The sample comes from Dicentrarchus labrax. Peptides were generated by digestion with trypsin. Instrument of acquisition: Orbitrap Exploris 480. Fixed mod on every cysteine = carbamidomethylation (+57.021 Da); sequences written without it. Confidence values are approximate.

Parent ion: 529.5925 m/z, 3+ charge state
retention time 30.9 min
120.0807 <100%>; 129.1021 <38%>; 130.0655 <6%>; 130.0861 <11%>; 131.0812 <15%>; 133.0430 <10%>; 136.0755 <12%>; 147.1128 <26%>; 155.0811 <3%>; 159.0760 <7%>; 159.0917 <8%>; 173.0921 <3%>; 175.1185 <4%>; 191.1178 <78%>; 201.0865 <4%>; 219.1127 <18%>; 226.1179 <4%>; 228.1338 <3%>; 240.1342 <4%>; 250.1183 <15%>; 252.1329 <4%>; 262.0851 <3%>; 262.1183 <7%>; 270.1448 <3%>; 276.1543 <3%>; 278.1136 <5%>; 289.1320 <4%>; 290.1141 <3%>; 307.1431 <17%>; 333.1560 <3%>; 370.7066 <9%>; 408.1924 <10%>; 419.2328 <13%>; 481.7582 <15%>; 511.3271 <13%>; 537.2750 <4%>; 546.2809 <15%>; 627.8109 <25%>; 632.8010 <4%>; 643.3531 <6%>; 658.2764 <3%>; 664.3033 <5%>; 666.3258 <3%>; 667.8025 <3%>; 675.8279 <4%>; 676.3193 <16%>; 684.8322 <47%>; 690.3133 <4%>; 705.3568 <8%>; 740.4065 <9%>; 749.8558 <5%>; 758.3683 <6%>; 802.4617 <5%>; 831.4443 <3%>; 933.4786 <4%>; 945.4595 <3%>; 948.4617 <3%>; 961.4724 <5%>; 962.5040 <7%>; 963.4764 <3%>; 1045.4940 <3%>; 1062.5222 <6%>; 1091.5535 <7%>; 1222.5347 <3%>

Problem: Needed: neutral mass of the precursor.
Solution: (m/z − 1.00728) × 3 = 1585.756 Da.

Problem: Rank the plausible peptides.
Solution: AFNYETRPTVTCK (very high)

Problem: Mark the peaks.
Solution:
147.1128 y1
307.1431 y2
408.1924 y3
705.3568 y6
962.5040 y8
481.7582 y8++
1091.5535 y9
546.2809 y9++
627.8109 y10++
684.8322 y11++
758.3683 y12++
219.1127 b2
333.1560 b3
129.1021 y1-H2O
130.0861 y1-NH3
289.1320 y2-H2O
290.1141 y2-NH3
537.2750 y9-H2O++
675.8279 y11-H2O++
676.3193 y11-NH3++
749.8558 y12-NH3++
191.1178 a2
250.1183 NY-CO internal
262.0851 TC internal
262.1183 FN internal
278.1136 NY internal
120.0807 F immonium
133.0430 C(cam) immonium
136.0755 Y immonium

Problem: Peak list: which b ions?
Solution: b2 and b3.

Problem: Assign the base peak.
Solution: The identity of the m/z 120.0807 peak is F immonium: the immonium ion of phenylalanine.

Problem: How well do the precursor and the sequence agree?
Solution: Using the theoretical m/z of 529.5926, one obtains an error of -0.1 ppm.

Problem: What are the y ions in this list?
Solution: y1, y2, y3, y6, y8, y9, y10, y11 and y12.